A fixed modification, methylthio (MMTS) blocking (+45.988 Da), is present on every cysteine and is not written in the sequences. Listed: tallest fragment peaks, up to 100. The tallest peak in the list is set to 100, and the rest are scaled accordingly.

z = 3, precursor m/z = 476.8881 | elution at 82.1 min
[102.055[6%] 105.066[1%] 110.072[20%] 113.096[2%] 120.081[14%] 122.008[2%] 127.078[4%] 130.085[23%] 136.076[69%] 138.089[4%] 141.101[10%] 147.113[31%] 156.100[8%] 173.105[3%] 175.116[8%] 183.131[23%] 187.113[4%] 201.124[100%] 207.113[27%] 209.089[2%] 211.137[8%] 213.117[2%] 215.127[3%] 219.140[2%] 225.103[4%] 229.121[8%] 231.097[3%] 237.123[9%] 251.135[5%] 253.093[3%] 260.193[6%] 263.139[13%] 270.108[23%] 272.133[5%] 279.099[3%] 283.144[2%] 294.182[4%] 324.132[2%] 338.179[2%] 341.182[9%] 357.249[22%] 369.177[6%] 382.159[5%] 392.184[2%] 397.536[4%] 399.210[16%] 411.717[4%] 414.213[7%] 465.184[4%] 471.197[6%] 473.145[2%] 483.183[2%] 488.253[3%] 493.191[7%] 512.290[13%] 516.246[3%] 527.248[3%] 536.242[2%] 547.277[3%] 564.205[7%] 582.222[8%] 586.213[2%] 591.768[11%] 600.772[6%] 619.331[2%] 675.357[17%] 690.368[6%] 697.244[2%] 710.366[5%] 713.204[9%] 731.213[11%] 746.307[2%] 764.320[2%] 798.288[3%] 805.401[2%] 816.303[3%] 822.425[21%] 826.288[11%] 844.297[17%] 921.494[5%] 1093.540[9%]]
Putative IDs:
1. DLEEDHACIPIK [very high]
PTMs: only the fixed ones | Molecular formula: C60H97N15O21S2 | Precursor error: -0.0 ppm | Explained intensity: 34% | Cleavages seen: 8 of 11 | Protein match: Elongation factor 2 (EEF2, Q90705) | Protein positions: 560-571 | Protein's organism: Gallus gallus | Measured neutral mass: 1427.642 Da
Annotation:
- imm(E), 102.055
- imm(H), 110.072
- y1-NH3, 130.085
- y1, 147.113
- a2, 201.124
- b2, 229.121
- y2, 260.193
- DHA internal, 324.132
- y3, 357.249
- y7(2+), 414.213
- y9-H2O(2+), 527.248
- y9(2+), 536.242
- y10-H2O(2+), 591.768
- y10(2+), 600.772
- y5, 619.331
- y6, 690.368

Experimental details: Origin (species): Gallus gallus. Sample details: strain: specific-pathogen-free White Leghorn; material: spleen; time: 4 days post-infection. Cleaved with trypsin. The instrument used was Q Exactive.